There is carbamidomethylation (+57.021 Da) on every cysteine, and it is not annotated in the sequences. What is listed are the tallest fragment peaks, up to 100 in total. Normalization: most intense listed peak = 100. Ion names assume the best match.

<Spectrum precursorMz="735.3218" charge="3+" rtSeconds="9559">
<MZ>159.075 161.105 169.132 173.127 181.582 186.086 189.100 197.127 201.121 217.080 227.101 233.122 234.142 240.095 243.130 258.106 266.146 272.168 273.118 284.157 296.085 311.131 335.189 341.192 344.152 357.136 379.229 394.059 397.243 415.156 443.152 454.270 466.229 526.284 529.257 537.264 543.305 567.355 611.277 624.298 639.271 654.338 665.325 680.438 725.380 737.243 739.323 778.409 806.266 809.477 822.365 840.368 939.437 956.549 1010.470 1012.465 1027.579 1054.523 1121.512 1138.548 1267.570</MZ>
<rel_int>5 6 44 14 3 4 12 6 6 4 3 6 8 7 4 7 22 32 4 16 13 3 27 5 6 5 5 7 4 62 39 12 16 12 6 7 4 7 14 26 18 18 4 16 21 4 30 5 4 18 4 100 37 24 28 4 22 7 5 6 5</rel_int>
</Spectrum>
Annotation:
y(2): 234.142
y(3): 335.189
y(4): 466.229
y(5): 537.264
y(6): 624.298
y(7): 739.323
y(8): 840.368
y(9): 939.437
y(10): 1010.470
y(12): 1267.570
b(3): 394.059
b(6): 737.243
y(8)-H2O: 822.365
y(11)-NH3: 1121.512
b(3)-H3PO4: 296.085
b(4)-H3PO4: 443.152
b(6)-H3PO4: 639.271
b(7)-H2O: 806.266
int(SA): 159.075
int(PV-CO): 169.132
int(SL-CO): 173.127
int(PV): 197.127
int(SL): 201.121
int(TD): 217.080
int(EQ-H2O): 240.095
int(LE): 243.130
int(EQ): 258.106
int(PVS-H2O): 266.146
int(PVS): 284.157
int(PVSL): 397.243
int(PVSLE): 526.284
int(PVSLEQ): 654.338
Rank 1: [Gln->pyro-Glu]-QDS[Phospho]FPVSLEQAVTDSAMTSK
Certainty: confident, 99%
Modified residues: cyclisation to pyroglutamate on the N-terminus and phosphorylation on S3
Formula: C90H143N22O38PS
Calculated mass: 2202.9392 Da
Precursor mass error: +2.0 ppm
Matched intensity: 63%
Backbone bonds with an ion: 12 of 19
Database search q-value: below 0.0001
Measured neutral mass: 2202.944 Da

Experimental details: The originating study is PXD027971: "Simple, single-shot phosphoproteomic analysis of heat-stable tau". The study covers Macaca mulatta and Rattus norvegicus. The sample: material: dorsolateral prefrontal cortex; time: 25.3 years of age; age group: aged; extract: heat-stable fraction, TiO2 phosphopeptide enrichment. The peptides come from proteins digested with trypsin. Analysis was carried out on Q Exactive.